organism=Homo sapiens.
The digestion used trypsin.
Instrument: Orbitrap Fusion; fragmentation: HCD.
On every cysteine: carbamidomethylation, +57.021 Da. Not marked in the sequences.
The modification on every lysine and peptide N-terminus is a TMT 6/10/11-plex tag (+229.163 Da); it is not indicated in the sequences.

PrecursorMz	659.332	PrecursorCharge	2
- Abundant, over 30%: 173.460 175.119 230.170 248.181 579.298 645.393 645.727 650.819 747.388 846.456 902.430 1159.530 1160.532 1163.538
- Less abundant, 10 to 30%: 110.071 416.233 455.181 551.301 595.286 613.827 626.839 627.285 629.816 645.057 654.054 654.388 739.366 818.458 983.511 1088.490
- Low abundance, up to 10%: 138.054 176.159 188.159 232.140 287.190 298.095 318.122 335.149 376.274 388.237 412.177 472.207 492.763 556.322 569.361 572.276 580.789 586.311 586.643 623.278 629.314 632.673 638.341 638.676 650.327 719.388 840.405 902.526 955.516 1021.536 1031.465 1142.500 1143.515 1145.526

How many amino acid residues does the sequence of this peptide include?
Its length is 9 residues.

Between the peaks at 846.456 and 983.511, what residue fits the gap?
Delta = 137.055; match: histidine (H) (residue mass 137.059).

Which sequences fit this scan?
GEYPAVHCR (secure, 99%)

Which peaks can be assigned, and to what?
175.119,y1 +R
335.149,y2 +C
472.207,y3 +H
739.366,y6 +PAV
902.430,y7 +Y
1031.465,y8 +E
287.190,b1 +G
416.233,b2 +E
579.298,b3 +Y
747.388,b5 +PA
846.456,b6 +V
983.511,b7 +H
572.276,b8^2 +C
318.122,y2-NH3
455.181,y3-NH3
388.237,a2
551.301,a3
719.388,a5
818.458,a6
955.516,a7
650.327,precursor-H2O^2
650.819,precursor-NH3^2
110.071,imm. H
230.170,intact tag

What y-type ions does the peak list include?
y1, y2, y3, y6, y7 and y8.